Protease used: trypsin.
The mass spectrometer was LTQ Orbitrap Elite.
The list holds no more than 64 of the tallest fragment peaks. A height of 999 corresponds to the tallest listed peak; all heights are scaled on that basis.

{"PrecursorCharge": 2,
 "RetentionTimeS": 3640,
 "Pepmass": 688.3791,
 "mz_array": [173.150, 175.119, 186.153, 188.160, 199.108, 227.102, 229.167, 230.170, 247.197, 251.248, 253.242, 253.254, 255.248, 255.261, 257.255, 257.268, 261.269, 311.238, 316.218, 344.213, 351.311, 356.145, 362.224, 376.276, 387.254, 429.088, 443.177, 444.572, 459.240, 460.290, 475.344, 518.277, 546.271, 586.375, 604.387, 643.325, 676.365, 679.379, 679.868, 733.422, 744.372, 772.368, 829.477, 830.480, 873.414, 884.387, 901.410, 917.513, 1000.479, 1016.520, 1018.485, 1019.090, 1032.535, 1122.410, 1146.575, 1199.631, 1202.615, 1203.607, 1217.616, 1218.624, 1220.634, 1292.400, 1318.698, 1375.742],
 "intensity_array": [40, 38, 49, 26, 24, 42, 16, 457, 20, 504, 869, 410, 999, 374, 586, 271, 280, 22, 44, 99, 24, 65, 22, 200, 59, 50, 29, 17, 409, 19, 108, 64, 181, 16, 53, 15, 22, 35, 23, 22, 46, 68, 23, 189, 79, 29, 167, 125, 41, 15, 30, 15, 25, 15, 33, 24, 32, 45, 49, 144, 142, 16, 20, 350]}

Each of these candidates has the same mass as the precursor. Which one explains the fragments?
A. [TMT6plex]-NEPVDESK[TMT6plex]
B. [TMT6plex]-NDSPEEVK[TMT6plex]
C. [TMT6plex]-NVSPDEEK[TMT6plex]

Choice B ([TMT6plex]-NDSPEEVK[TMT6plex]). Matched b and y ion counts: 4 for A, 14 for B and 4 for C.

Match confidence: almost certain
What each peak is:
mz,ion
230.170,tag ion
316.218,a1
344.213,b1
356.145,internal-PEE
376.276,y1
443.177,internal-SPEE
459.240,b2
475.344,y2
518.277,a3
546.271,b3
586.375,y3-18
604.387,y3
643.325,b4
679.868,precursor-17^2+
733.422,y4
744.372,a5
772.368,b5
830.480,y5
873.414,a6
884.387,b6-17
901.410,b6
917.513,y6
1000.479,b7
1032.535,y7
1375.742,precursor